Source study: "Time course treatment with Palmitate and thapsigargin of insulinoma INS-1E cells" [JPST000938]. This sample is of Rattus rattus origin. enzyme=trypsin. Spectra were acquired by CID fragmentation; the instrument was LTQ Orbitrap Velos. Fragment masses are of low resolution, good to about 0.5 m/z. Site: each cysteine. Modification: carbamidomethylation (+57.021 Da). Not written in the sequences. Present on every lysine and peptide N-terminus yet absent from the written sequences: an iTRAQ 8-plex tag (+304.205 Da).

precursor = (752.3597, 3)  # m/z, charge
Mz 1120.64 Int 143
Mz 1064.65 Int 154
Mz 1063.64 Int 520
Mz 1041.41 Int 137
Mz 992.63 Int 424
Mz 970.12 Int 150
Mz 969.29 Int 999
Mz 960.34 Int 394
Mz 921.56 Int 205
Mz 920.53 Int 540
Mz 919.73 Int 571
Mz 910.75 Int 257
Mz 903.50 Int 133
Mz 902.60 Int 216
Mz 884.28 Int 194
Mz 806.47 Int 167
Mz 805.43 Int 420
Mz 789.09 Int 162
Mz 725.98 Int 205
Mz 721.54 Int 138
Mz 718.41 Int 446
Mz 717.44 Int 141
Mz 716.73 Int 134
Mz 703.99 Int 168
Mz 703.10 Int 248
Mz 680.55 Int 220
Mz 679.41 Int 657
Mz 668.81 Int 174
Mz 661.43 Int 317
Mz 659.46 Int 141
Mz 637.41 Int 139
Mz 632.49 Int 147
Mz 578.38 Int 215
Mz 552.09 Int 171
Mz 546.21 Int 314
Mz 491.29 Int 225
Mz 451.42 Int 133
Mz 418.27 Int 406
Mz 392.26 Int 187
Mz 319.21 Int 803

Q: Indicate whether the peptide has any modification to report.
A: No modifications to list.

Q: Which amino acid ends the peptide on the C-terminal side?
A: Arginine, i.e. R.

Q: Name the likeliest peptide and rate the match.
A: SVSTPSEAGSQDSGDGAVGSR
Reliability: 99%

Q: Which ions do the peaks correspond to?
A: 319.21: y3, 392.26: b1, 418.27: y4, 491.29: b2, 546.21: y6, 578.38: b3, 632.49: y14++, 659.46: b11-H2O++, 661.43: y7, 668.81: b11++, 679.41: b4, 680.55: b4 M+1, 718.41: y8, 725.98: b12++, 789.09: y17++ or b14-H2O++, 805.43: y9, 806.47: y9 M+1, 884.28: b16++, 919.73: b17++, 969.29: b18++, 992.63: b7, 1041.41: b20++, 1063.64: b8, 1064.65: b8 M+1, 1120.64: b9

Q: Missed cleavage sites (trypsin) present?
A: Zero.